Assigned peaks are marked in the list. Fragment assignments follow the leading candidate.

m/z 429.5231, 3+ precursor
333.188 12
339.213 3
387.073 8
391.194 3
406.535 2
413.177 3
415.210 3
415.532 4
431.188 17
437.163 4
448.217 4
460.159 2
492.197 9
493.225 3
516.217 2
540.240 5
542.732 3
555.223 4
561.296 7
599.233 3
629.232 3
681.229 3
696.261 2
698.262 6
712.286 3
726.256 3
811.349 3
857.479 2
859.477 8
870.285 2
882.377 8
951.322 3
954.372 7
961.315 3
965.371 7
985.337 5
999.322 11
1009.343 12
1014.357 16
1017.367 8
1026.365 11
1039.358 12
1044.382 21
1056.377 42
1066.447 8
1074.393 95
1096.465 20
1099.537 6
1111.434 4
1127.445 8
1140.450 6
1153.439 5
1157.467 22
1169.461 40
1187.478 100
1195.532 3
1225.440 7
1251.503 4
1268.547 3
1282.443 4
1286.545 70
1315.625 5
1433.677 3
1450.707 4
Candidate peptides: no reliable match

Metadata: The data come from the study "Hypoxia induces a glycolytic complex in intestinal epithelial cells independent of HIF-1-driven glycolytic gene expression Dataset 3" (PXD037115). Source species: Homo sapiens. Experimental condition: strain: Caco-2; material: cells. Digestion was done with trypsin. The measurements were made on Q Exactive. Fragments with a clear isotope pattern were recalculated as singly charged ions.